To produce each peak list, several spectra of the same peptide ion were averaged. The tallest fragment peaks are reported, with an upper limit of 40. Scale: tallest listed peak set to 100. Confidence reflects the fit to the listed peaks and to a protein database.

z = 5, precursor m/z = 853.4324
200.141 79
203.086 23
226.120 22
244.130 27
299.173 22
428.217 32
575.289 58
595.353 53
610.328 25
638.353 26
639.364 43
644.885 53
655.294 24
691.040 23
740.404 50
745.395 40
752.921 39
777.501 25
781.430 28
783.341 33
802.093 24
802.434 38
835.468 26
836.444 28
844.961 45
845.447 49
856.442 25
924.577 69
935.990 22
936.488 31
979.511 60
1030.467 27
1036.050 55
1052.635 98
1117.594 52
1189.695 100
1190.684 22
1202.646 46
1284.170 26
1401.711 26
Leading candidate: NLAQQKPNDPEQVYAYGLYLSGHDQDRAALAHINSLPR
Probability correct: 0.60
Runners-up: none of these (0.40)
Explained peaks:
200.141 79 a2
203.086 23 none
226.120 22 none
244.130 27 none
299.173 22 b3
428.217 32 none
575.289 58 none
595.353 53 none
610.328 25 none
638.353 26 none
639.364 43 none
644.885 53 none
655.294 24 none
691.040 23 y19+++
740.404 50 none
745.395 40 y20+++
752.921 39 none
777.501 25 none
781.430 28 y14++
783.341 33 none
802.093 24 y22+++
802.434 38 y22+++ isotope
835.468 26 none
836.444 28 none
844.961 45 none
845.447 49 none
856.442 25 y23+++
924.577 69 none
935.990 22 y17++
936.488 31 y17++ isotope
979.511 60 y18++
1030.467 27 none
1036.050 55 y19++
1052.635 98 none
1117.594 52 y20++
1189.695 100 none
1190.684 22 none
1202.646 46 y22++
1284.170 26 y23++
1401.711 26 none

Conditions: Material from Escherichia coli was analysed. Fragmented using HCD.